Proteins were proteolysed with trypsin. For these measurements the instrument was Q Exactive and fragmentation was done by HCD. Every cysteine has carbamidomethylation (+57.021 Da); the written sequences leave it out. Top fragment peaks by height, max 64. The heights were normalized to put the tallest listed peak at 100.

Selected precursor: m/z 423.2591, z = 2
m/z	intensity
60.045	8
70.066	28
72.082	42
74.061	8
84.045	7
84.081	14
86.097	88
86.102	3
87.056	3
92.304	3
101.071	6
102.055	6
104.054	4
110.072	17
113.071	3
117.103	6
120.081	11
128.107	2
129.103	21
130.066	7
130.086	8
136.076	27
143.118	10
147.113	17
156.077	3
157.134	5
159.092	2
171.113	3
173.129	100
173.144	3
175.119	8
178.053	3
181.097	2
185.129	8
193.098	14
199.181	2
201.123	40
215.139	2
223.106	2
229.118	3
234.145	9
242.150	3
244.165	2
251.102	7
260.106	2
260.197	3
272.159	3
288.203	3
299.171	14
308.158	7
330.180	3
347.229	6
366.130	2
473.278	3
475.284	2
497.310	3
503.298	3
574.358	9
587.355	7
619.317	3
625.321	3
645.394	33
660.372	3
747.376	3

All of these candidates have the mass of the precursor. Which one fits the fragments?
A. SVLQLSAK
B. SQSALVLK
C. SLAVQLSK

C, that is, SLAVQLSK. Matched b and y ion counts: 1 for A, 2 for B and 8 for C.

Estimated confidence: confident
What each peak is: 173.129 is a2; 86.097 is immonium L/I; 72.082 is immonium V; 201.123 is b2; 645.394 is y6; 129.103 is y1-H2O; 147.113 is y1; 84.081 is immonium K-NH3; 299.171 is AVQ internal; 143.118 is AV-CO internal; 574.358 is y5; 234.145 is y2; 130.086 is y1-NH3; 185.129 is LA internal; 60.045 is a1; 84.045 is immonium Q-NH3; 101.071 is immonium Q; 347.229 is y3; 157.134 is LA-CO internal; 171.113 is AV internal; 242.150 is QL internal; 272.159 is b3; 475.284 is y4; 244.165 is a3